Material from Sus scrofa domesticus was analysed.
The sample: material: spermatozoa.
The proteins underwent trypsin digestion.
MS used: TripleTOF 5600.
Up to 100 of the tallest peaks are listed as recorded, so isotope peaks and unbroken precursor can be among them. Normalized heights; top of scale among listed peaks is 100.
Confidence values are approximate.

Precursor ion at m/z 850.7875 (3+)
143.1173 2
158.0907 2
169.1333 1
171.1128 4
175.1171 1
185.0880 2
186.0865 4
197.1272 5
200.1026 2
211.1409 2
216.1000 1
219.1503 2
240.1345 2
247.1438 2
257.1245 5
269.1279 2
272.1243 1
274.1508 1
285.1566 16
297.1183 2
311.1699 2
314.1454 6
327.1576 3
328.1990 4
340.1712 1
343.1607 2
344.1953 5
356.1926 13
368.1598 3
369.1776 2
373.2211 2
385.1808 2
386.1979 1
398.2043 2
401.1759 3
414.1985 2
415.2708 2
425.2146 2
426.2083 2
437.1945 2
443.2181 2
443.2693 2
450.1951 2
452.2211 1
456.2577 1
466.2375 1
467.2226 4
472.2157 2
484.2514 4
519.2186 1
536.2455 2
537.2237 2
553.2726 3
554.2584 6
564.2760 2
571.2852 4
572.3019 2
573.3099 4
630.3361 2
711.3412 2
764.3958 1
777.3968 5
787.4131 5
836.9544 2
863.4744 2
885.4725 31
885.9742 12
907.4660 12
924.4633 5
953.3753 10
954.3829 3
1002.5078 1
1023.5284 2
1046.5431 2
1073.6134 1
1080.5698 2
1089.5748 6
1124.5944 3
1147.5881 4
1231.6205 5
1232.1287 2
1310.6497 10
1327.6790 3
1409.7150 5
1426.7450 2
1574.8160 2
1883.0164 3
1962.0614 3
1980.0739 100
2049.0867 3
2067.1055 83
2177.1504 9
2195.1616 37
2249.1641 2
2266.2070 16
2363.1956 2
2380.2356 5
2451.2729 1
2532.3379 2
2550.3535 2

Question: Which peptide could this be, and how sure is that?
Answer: VANAQSPLPVFVYTRPVFSGASSR (confident)

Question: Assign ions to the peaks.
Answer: 175.1171 y1; 564.2760 y6; 711.3412 y7; 907.4660 y9; 1327.6790 y12; 1426.7450 y13; 787.4131 y14²⁺; 836.9544 y15²⁺; 885.4725 y16²⁺; 1883.0164 y17; 1980.0739 y18; 2067.1055 y19; 2195.1616 y20; 2266.2070 y21; 2380.2356 y22; 2451.2729 y23; 171.1128 b2; 285.1566 b3; 356.1926 b4; 484.2514 b5; 571.2852 b6; 158.0907 y1-NH3; 1046.5431 y10-NH3; 1147.5881 y11-NH3; 1310.6497 y12-NH3; 1409.7150 y13-NH3; 1962.0614 y18-H2O; 2049.0867 y19-H2O; 2177.1504 y20-H2O; 1089.5748 y20-NH3²⁺; 2249.1641 y21-NH3; 2363.1956 y22-NH3; 466.2375 b5-H2O; 467.2226 b5-NH3; 553.2726 b6-H2O; 554.2584 b6-NH3; 764.3958 b8-NH3; 143.1173 a2; 328.1990 a4; 456.2577 a5; 2550.3535 prec; 169.1333 internal PV-CO; 186.0865 internal AN; 197.1272 internal PV; 200.1026 internal AQ; 216.1000 internal QS; 219.1503 internal VF-CO; 247.1438 internal VF; 257.1245 internal ANA; 314.1454 internal NAQ; 344.1953 internal PVF; 385.1808 internal ANAQ; 401.1759 internal NAQS; 443.2693 internal PVFV; 885.9742 y16²⁺ iso1

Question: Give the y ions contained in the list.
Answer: y1, y6, y7, y9, y12, y13, y14, y15, y16, y17, y18, y19, y20, y21, y22 and y23.

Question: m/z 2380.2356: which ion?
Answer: The peak at m/z 2380.2356 belongs to y22, i.e. the last 22 residues (NAQSPLPVFVYTRPVFSGASSR), charge 1+.